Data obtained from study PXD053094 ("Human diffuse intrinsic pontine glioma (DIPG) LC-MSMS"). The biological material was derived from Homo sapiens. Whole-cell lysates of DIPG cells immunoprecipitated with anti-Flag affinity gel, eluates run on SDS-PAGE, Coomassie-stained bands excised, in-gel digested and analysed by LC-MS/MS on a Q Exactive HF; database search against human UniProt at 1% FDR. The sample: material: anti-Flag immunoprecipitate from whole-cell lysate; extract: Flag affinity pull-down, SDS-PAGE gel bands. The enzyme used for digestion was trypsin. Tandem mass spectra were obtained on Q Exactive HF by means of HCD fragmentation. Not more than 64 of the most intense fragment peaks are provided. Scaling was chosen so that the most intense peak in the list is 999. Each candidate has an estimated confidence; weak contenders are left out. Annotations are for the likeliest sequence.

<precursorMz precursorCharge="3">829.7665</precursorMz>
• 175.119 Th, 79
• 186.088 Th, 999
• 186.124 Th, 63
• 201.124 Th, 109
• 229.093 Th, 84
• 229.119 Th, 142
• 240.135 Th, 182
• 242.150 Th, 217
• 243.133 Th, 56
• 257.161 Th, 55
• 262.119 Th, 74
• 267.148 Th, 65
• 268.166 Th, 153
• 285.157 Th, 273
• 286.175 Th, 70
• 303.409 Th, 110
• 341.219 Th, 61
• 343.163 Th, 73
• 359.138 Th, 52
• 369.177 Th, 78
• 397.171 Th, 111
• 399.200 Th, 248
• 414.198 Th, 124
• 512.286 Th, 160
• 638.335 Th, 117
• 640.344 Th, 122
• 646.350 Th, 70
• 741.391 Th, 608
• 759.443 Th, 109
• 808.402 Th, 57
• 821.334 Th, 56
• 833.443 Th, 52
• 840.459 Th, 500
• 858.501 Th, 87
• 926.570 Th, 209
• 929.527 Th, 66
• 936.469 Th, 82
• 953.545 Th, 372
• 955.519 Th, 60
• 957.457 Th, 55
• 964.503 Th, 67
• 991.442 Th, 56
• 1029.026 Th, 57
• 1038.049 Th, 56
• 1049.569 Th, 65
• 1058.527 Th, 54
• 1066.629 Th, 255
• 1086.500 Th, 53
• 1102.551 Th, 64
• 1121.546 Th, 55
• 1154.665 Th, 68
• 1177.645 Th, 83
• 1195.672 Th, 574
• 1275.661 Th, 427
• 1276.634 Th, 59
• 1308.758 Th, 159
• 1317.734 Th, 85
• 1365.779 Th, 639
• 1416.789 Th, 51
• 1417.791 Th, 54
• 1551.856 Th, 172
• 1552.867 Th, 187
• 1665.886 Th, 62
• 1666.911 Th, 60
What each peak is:
186.09  b2
201.12  int. VT
229.09  int. NN
229.12  int. VE
242.15  int. QL
243.13  int. IE
257.16  a3
262.12  int. FN
267.15  b3-H2O
285.16  b3
343.16  int. NVE
397.17  b4-NH3
399.20  y3
414.20  b4
512.29  y4
640.34  y5
741.39  y6
840.46  y7
953.55  y8
1029.03  y17-NH3++
1066.63  y9
1195.67  y10
1308.76  y11
1365.78  y12
1551.86  y13
1552.87  y13 iso1
1665.89  y14
First choice: ANVEFFNNWGIELLVTQLHDK, confident
Modifications: none
Elemental formula: C115H171N29O33
Error: +7.3 ppm
Intensity explained: 67%
Cleavages seen: 15 of 20
Observed mass: 2486.278 Da
Order taken from the database: A1-N2, F5-N7, H19-K21